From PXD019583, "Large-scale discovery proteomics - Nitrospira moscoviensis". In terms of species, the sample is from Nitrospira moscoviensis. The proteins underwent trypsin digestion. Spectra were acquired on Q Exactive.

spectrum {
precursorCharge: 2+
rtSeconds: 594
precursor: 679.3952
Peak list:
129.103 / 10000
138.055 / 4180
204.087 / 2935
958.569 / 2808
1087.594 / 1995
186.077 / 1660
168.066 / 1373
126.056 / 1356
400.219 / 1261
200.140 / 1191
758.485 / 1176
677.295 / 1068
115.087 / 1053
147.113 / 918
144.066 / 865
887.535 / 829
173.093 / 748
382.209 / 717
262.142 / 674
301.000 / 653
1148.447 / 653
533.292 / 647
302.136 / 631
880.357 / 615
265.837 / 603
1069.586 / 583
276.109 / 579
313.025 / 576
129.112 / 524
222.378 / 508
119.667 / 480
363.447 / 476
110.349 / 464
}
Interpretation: AAKEAEIQRLTK
Assignment confidence: 0.90
Modifications: none
Molecular formula: C58H104N18O19
Precursor error: +2.5 ppm
Bond coverage: 5 of 11
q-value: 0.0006
Source protein: OmpA-like domain-containing protein (NITMOv2_2507, A0A0K2GD97)
Species: Nitrospira moscoviensis
Precursor neutral mass: 1356.776 Da
Order not fixed by the main ion series: A1-K3, I7-T11
Fragment ions:
115.087: a_2
129.103: y_1-H2O
147.113: y_1
382.209: b_4-H2O
400.219: b_4
758.485: y_6
887.535: y_7
958.569: y_8
1069.586: y_9-H2O
1087.594: y_9